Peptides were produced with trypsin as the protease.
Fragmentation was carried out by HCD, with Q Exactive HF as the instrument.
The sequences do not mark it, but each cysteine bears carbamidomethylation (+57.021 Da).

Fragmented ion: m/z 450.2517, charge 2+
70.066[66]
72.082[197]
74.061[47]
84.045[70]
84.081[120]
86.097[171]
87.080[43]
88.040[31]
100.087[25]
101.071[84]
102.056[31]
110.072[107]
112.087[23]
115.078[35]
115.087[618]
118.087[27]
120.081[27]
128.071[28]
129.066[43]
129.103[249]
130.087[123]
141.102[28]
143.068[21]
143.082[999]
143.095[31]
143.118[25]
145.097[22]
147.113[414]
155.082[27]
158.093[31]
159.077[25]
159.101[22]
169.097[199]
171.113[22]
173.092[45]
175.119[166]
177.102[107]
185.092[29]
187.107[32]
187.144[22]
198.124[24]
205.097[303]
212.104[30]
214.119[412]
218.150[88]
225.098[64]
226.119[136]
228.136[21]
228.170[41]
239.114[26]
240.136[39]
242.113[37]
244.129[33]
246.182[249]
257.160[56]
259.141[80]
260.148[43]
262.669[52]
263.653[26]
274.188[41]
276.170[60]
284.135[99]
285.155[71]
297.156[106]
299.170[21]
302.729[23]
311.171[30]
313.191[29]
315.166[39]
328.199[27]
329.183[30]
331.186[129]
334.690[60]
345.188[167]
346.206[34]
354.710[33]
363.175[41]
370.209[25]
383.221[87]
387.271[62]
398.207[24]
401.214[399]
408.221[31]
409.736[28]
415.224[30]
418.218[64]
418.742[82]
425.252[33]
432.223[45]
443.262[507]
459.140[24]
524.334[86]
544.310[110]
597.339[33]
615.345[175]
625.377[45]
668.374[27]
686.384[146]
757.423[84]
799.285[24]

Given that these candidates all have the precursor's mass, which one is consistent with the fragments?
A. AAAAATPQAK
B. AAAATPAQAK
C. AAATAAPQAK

AAAAATPQAK, listed as A.

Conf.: 99%
Matched peaks:
70.066,Imm-P
74.061,Imm-T
84.045,Imm-Q-NH3
84.081,Imm-K-NH3
101.071,Imm-Q
115.087,a2
129.103,y1-H2O
130.087,y1-NH3
143.082,b2
145.097,internal AT-CO
147.113,y1
155.082,internal AT-H2O
173.092,internal AT
198.124,internal PQ-CO
214.119,b3
218.150,y2
226.119,internal PQ
244.129,internal AAT
257.160,a4
263.653,y5-H2O 2+
285.155,b4
297.156,internal PQA
299.170,y6-H2O 2+
315.166,internal AAAT
328.199,y3-H2O
329.183,y3-NH3
334.690,y7-H2O 2+
346.206,y3
370.209,y8-H2O 2+
425.252,y4-H2O
443.262,y4
544.310,y5
597.339,y6-H2O
615.345,y6
668.374,y7-H2O
686.384,y7
757.423,y8